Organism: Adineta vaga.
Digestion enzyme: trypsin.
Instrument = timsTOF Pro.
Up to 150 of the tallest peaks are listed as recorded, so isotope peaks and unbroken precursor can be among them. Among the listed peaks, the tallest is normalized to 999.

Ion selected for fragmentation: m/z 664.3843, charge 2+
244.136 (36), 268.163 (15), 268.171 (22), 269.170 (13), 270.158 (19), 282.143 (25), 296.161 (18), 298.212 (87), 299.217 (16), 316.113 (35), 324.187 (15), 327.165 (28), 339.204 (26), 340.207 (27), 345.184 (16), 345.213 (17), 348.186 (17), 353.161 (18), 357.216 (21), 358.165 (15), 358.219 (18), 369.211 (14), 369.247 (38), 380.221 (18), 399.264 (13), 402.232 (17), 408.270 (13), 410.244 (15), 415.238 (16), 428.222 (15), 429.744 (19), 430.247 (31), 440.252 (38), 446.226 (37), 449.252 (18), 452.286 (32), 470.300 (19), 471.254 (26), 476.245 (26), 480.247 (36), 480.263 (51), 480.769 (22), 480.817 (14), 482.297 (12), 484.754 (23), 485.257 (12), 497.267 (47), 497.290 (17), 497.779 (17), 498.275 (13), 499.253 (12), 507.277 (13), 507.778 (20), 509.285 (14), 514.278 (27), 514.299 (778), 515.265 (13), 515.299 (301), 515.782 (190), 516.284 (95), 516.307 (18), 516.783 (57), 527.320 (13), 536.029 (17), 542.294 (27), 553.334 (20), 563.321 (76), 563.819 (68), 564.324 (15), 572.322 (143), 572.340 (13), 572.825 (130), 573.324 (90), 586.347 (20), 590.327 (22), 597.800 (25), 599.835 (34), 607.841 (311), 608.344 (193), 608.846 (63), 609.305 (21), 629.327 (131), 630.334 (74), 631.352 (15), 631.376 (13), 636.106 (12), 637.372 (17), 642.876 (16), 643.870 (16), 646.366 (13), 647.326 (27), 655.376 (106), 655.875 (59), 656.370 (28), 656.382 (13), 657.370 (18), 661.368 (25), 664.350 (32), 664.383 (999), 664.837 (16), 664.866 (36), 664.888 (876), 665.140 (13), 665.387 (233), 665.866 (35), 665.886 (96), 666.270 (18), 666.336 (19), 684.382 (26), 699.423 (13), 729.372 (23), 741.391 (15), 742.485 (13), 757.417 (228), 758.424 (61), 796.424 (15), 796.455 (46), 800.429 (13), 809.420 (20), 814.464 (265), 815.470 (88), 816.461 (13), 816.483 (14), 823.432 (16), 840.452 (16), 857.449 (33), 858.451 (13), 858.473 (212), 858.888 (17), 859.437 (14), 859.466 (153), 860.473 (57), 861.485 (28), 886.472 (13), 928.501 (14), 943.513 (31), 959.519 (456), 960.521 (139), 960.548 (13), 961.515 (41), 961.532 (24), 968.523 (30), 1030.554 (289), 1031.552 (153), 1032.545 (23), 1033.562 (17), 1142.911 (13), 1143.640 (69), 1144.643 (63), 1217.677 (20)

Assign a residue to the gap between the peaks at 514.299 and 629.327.
The interval measures 115.028 and matches aspartate (D), residue mass 115.027.

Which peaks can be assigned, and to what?
514.299 [y4], 629.327 [y5], 757.417 [y6], 858.473 [y7], 429.744 [y7(2+)], 959.519 [y8], 480.263 [y8(2+)], 1030.554 [y9], 515.782 [y9(2+)], 1143.640 [y10], 572.322 [y10(2+)], 607.841 [y11(2+)], 298.212 [b3], 369.247 [b4], 470.300 [b5], 814.464 [b8], 497.267 [y4-NH3], 840.452 [y7-H2O], 471.254 [y8-H2O(2+)], 507.277 [y9-NH3(2+)], 563.321 [y10-H2O(2+)], 452.286 [b5-H2O], 553.334 [b6-H2O], 796.455 [b8-H2O], 655.376 [parent-H2O(2+)], 664.383 [parent(2+)], 357.216 [int(ALAT)], 446.226 [int(TTKD)], 299.217 [b3 iso1], 480.769 [y8(2+) iso1], 498.275 [y4-NH3 iso1], 515.299 [y4 iso1], 516.284 [y9(2+) iso1], 516.307 [y4 iso2], 516.783 [y9(2+) iso2], 563.819 [y10-H2O(2+) iso1], 564.324 [y10-H2O(2+) iso2], 572.825 [y10(2+) iso1], 573.324 [y10(2+) iso2], 608.344 [y11(2+) iso1], 608.846 [y11(2+) iso2], 630.334 [y5 iso1], 655.875 [parent-H2O(2+) iso1], 656.382 [parent-H2O(2+) iso2], 664.888 [parent(2+) iso1], 665.387 [parent(2+) iso2], 665.886 [parent(2+) iso3], 758.424 [y6 iso1], 815.470 [b8 iso1], 960.521 [y8 iso1], 961.532 [y8 iso2], 1031.552 [y9 iso1], 1144.643 [y10 iso1]

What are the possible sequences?
LALATTKDPLER (secure, 99%)

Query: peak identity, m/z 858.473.
m/z 858.473: y7, the last 7 residues (TKDPLER), charge 1+.

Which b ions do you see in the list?
b3, b4, b5 and b8.

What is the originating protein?
Uncharacterized protein (XAT740_LOCUS22985, A0A814VIQ7, Adineta ricciae), residues 16 to 27 (other genes whose proteins hold it: 2).